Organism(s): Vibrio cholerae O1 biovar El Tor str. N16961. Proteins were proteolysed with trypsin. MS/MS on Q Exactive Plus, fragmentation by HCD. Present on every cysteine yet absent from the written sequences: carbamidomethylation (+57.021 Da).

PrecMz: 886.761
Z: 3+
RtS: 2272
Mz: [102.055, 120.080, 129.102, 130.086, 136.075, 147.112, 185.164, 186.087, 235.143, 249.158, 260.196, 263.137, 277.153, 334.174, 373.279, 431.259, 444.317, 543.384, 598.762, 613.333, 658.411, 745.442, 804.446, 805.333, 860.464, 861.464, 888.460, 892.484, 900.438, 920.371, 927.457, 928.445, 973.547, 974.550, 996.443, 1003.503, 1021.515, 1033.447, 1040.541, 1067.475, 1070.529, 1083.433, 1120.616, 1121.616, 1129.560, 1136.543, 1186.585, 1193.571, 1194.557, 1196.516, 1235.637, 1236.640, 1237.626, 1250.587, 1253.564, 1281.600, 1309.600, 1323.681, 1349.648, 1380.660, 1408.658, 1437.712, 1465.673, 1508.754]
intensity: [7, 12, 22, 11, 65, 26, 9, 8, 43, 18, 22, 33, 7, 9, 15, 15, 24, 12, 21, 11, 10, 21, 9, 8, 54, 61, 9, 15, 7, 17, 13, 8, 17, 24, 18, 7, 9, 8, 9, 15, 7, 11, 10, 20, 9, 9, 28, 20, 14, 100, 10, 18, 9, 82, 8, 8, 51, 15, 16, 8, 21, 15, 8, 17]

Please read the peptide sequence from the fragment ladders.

Taking the precursor at m/z 886.761 with its charge of 3+, we get a neutral mass of 2657.261 Da.

Stepping through the y ions from the C-terminus, beginning from water plus a proton (19.018):
y1 147.112: +128.094 = K
y2 260.196: +113.084 = L/I
y3 373.279: +113.083 = L/I
y4 444.317: +71.038 = A
y5 543.384: +99.067 = V
y6 658.411: +115.027 = D
y7 745.442: +87.031 = S
y8 892.484: +147.042 = M(+15.99)
y9 1021.515: +129.031 = E
y10 1136.543: +115.028 = D
y11 1193.571: +57.028 = G
y12 1250.587: +57.016 = G
y13 1349.648: +99.061 = V
From the final y ion to the whole peptide (MH+): 1308.62 = residues left unassigned

The b series goes from the N-terminus, and its starting value is a proton (1.007):
b2 277.153: +276.146 = a gap consistent with L/I + Y
b ion 996.443: +719.290 = residues left unassigned
b ion 1067.475: +71.032 = A
b ion 1196.516: +129.041 = E
b ion 1309.600: +113.084 = L/I
b ion 1408.658: +99.058 = V

From these steps alone: [276.146 Da][719.290 Da]AELVGGDEM[Oxidation]SDVALLK. Mass does not tell L from I, so L stands for either.

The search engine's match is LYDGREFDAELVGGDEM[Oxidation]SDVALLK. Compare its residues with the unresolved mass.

LY accounts for the 276.146 gap (calc. 276.147).
DGREFD accounts for the 719.290 gap (calc. 719.287).
The peptide's calculated mass is 2657.253 Da.

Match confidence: 99%
Fragment assignments: 1196.516 is b10 | 1250.587 is y12 | 136.075 is immonium Y | 1309.600 is b11 | 1186.585 is y12-CH4SO | 147.112 is y1 | 444.317 is y4 | 129.102 is y1-H2O | 260.196 is y2 | 745.442 is y7 | 598.762 is b10^2 | 1408.658 is b12 | 1193.571 is y11 | 996.443 is b8 | 249.158 is a2 | 1349.648 is y13 | 892.484 is y8 | 1067.475 is b9 | 373.279 is y3 | 543.384 is y5 | 120.080 is immonium F | 130.086 is y1-NH3 | 658.411 is y6 | 1136.543 is y10 | 1021.515 is y9 | 1281.600 is a11 | 102.055 is immonium E | 277.153 is b2 | 1003.503 is y9-H2O